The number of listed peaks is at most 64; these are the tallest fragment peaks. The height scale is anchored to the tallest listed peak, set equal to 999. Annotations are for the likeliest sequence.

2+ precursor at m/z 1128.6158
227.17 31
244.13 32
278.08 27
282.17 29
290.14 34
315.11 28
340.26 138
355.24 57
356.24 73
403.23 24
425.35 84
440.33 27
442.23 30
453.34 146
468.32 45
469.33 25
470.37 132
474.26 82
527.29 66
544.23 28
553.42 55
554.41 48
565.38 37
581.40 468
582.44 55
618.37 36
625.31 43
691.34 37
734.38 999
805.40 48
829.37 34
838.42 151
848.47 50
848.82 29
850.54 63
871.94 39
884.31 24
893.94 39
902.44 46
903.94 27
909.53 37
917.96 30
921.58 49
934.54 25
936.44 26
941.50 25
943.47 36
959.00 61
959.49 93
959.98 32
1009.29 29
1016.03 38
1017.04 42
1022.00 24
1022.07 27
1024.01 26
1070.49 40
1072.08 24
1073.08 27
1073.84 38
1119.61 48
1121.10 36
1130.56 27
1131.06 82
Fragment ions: y2 +DR = 290.14, y3 +I = 403.23, y4 +A = 474.26, y6 +PY = 734.38, y16^2 = 838.42, y17^2 +Q = 902.44, y18^2 +L = 959.00, y20^2 +IL = 1072.08, b2 +LI = 227.17, b3 +L = 340.26, b4 +L = 453.34, b5 +Q = 581.40, b8 +PAT = 850.54, b9 +A = 921.58, y17-17^2 = 893.94, a4 = 425.35, p-18^2 = 1119.61, int PATAT = 442.23, int ILLQ = 468.32, y18^2 13C = 959.49
ID: LILLQPATATDNSAIPYAIDR
Est. probability: 0.99
Other possibilities: n/a
Error: +0.4 ppm
Share of listed intensity explained: 60%
Cleavages seen: 11 of 20
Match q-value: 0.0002
Observed mass: 2255.217 Da
Order taken from the database: P6-T8, T10-I15, P16-Y17, D20-R21

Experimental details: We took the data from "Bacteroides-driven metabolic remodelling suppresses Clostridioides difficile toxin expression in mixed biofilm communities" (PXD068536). The sample was prepared from Phocaeicola dorei CL02T00C15. Digest: trypsin. The data come from timsTOF Pro.